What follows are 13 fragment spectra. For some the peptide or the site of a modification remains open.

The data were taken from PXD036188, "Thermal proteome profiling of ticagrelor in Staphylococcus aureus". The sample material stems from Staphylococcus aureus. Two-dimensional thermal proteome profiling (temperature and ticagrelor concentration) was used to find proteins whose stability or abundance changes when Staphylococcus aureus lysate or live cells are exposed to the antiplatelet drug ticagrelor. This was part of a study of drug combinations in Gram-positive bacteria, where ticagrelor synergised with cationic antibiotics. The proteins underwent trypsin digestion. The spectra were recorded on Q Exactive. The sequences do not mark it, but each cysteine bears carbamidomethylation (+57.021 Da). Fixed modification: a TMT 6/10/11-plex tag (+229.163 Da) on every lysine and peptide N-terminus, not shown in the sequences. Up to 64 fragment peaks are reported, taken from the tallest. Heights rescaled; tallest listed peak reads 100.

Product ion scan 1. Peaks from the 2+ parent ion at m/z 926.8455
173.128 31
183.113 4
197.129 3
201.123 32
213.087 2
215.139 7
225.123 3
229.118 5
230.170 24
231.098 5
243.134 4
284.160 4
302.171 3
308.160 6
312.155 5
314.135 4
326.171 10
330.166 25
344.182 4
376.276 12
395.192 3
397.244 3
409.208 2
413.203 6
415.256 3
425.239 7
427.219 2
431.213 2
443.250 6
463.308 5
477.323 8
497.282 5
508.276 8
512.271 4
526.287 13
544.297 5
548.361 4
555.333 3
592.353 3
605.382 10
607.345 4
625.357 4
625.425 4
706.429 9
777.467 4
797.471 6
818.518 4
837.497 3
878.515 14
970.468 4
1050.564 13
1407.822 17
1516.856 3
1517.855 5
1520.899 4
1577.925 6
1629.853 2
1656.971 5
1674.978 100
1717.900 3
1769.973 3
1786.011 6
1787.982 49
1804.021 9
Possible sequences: not identified
Measured neutral mass: 1851.676 Da

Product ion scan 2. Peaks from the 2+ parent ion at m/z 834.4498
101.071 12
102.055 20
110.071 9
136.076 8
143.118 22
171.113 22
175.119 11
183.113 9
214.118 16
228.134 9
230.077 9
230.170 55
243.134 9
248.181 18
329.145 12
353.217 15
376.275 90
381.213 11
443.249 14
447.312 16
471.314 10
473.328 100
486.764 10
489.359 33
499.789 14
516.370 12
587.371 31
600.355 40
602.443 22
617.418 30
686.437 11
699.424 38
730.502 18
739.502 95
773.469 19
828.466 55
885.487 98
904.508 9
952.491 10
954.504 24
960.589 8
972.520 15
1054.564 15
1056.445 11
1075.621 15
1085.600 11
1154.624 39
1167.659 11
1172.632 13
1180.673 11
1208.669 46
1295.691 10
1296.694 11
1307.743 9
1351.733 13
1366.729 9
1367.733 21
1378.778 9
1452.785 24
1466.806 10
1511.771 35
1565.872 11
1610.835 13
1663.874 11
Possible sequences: none found
Measured neutral mass: 1666.885 Da

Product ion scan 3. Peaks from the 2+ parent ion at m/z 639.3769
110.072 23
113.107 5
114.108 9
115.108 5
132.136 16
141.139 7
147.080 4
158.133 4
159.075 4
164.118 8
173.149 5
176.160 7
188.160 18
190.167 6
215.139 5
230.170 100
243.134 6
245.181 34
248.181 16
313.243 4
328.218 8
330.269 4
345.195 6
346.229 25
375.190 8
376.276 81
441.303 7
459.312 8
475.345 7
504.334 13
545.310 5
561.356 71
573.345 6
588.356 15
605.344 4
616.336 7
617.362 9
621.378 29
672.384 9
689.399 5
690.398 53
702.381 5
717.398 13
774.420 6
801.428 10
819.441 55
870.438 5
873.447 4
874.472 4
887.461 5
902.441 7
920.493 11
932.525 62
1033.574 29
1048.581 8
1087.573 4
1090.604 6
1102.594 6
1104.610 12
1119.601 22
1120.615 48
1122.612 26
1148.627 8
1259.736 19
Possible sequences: unknown
Measured neutral mass: 1276.739 Da

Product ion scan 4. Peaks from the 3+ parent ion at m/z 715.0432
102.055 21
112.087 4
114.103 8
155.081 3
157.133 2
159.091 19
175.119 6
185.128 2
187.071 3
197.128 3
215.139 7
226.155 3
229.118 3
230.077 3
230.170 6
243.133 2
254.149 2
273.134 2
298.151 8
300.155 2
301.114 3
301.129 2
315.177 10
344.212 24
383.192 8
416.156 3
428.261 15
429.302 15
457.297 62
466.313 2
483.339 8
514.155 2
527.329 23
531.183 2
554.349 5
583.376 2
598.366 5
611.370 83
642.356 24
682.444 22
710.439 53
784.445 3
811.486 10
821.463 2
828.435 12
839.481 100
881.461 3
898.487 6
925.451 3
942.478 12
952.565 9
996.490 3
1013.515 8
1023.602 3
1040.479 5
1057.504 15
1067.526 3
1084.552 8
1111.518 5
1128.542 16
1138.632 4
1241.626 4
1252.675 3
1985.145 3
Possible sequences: {"NLPGVEIADNWNVLGM[+15.9949]R": "98%"}
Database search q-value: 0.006
Taxon: Staphylococcus aureus
Measured neutral mass: 2142.108 Da
Stretches of unproven order: W11-M16
Peak assignments: 102.055 [Imm-E], 112.087 [Imm-R-NH3], 155.081 [PG internal], 157.133 [IA-CO internal], 159.091 [Imm-W], 175.119 [y1+], 185.128 [IA internal], 187.071 [AD internal], 215.139 [EI-CO internal], 229.118 [VE internal], 230.077 [DN internal], 230.170 [tag ion], 243.133 [EI internal], 254.149 [PGV internal], 273.134 [NW-CO internal], 300.155 [IAD internal], 301.114 [ADN internal], 301.129 [NW internal], 315.177 [y3-CH4SO+], 344.212 [b1+], 383.192 [PGVE internal], 416.156 [DNW internal], 428.261 [y4-CH4SO+], 429.302 [a2+], 457.297 [b2+], 527.329 [y5-CH4SO+], 554.349 [b3+], 583.376 [a4+], 611.370 [b4+], 682.444 [a5+], 710.439 [b5+], 811.486 [a6+], 821.463 [b6-H2O+], 839.481 [b6+], 952.565 [b7+], 1023.602 [b8+], 1138.632 [b9+], 1252.675 [b10+]

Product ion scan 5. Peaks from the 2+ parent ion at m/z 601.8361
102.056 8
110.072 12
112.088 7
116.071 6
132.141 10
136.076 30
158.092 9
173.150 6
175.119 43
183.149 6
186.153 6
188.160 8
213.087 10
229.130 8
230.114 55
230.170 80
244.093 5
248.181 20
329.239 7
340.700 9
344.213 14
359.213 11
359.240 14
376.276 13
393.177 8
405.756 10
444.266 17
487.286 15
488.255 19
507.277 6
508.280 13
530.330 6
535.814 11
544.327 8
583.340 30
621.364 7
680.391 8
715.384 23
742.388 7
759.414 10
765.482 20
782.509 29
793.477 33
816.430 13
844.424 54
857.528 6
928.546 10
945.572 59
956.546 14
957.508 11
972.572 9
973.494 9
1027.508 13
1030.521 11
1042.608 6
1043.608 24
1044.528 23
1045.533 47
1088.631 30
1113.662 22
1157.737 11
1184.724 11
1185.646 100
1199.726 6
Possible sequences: {"EEINEIAR": "70%"}
Measured neutral mass: 1201.658 Da
Peak assignments: 102.056 [Imm-E], 112.088 [Imm-R-NH3], 158.092 [y1-NH3+], 175.119 [y1+], 229.130 [y2-NH3+], 230.170 [tag ion], 359.213 [b1+], 359.240 [y3+], 488.255 [b2+], 715.384 [b4+], 816.430 [a5+], 844.424 [b5+], 957.508 [b6+]

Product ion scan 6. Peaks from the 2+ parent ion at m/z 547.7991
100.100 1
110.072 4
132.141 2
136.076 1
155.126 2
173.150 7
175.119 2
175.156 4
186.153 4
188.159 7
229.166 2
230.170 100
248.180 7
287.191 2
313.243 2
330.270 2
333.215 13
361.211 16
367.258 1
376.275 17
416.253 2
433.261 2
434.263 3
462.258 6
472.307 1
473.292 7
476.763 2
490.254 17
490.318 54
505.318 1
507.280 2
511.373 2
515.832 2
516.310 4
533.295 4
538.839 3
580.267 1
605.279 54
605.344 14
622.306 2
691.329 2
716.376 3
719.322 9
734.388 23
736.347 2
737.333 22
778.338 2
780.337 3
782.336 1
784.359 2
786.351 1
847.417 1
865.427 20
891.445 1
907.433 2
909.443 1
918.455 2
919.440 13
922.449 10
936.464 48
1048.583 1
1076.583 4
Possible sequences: unassigned
Measured neutral mass: 1093.584 Da

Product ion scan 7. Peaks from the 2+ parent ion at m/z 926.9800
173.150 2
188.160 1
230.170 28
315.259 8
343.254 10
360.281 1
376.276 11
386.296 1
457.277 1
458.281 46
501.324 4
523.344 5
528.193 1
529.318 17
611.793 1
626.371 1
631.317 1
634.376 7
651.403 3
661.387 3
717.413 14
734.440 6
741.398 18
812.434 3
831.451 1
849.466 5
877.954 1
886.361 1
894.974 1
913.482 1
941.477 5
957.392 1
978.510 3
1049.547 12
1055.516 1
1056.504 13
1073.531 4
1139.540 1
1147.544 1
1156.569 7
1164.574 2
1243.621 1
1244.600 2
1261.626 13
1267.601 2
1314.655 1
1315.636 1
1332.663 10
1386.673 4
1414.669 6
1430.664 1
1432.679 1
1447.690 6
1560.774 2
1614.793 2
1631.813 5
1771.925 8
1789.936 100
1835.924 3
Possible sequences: no confident match
Measured neutral mass: 1851.945 Da

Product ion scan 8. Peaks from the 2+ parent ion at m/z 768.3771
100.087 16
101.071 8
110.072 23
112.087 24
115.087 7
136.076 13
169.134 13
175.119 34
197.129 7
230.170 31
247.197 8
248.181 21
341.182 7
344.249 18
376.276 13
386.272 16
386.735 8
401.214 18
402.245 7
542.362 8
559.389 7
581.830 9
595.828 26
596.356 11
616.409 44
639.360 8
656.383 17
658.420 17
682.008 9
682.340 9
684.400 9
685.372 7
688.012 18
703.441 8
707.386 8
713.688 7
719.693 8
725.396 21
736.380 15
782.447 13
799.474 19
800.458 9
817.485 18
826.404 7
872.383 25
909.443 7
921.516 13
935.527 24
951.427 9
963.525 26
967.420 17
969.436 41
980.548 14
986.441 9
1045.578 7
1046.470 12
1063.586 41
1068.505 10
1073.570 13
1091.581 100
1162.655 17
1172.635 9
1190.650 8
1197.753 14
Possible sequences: none found
Measured neutral mass: 1534.740 Da

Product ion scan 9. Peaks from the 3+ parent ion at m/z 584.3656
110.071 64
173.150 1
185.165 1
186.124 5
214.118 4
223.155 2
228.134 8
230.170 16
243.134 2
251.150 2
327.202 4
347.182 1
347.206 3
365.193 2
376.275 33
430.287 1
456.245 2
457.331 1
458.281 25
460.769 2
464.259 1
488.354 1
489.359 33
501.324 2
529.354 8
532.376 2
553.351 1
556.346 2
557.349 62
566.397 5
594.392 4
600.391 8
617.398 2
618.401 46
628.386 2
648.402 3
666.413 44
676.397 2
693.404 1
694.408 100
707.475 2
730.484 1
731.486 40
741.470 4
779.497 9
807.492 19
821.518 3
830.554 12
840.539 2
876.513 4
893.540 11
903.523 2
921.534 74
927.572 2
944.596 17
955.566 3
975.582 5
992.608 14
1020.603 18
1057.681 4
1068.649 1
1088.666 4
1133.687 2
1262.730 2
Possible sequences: no reliable match
Measured neutral mass: 1750.075 Da

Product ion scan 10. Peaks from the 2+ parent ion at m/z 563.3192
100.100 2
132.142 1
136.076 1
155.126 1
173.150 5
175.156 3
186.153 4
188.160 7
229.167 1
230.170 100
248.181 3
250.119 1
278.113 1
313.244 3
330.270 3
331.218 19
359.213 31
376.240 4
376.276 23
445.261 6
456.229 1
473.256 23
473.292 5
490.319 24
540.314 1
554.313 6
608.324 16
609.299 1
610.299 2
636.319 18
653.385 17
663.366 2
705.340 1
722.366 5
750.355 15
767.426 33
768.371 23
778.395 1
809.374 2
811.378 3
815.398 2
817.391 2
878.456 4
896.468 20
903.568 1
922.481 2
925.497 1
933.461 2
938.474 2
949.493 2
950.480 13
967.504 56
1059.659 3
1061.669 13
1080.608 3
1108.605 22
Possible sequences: none found
Measured neutral mass: 1124.624 Da

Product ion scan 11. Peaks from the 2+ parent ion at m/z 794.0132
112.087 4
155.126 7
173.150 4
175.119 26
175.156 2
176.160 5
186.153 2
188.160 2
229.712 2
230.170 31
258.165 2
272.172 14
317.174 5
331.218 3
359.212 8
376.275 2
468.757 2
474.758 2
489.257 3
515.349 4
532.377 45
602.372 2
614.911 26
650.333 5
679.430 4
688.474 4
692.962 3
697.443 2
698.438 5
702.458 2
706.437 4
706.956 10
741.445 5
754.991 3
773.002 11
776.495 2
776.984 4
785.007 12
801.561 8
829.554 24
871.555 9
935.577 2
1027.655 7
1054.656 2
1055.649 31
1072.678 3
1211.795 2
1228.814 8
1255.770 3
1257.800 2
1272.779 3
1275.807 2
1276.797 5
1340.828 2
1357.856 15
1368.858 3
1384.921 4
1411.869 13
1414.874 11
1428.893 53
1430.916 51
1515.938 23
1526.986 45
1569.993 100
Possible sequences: {"EKLPEKR": "45%"}
Measured neutral mass: 1586.012 Da
Peak assignments: 112.087 [Imm-R-NH3], 175.119 [y1+], 230.170 [tag ion], 331.218 [a1+], 359.212 [b1+], 515.349 [y2-NH3+], 532.377 [y2+], 614.911 [y6++], 688.474 [a2+], 697.443 [KLPE internal], 698.438 [b6-NH3++], 706.956 [b6++], 741.445 [y4-NH3+], 785.007 [precursor-H2O++], 801.561 [a3+], 829.554 [b3+], 871.555 [y5+], 1027.655 [a5+], 1055.649 [b5+], 1211.795 [y6-NH3+], 1228.814 [y6+]

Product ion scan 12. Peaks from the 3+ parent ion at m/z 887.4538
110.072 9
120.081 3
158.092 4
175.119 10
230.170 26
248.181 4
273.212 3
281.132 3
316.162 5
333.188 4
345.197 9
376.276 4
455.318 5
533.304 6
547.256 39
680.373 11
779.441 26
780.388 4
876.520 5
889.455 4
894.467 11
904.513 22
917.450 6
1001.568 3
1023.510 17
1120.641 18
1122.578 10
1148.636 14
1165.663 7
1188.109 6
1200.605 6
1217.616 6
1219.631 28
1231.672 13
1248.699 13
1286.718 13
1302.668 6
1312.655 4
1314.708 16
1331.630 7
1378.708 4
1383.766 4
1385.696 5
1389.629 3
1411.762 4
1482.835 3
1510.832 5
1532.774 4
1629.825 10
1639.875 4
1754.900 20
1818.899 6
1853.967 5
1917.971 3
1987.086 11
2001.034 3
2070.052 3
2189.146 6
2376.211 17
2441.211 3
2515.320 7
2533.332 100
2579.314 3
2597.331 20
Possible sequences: none found
Measured neutral mass: 2659.340 Da

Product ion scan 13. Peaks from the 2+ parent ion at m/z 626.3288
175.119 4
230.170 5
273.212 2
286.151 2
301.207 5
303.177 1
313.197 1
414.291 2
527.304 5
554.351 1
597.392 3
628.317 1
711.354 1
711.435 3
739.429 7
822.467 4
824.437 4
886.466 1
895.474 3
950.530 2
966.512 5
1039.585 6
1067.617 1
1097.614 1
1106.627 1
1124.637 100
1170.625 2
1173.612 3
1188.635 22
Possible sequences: no confident match
Measured neutral mass: 1250.643 Da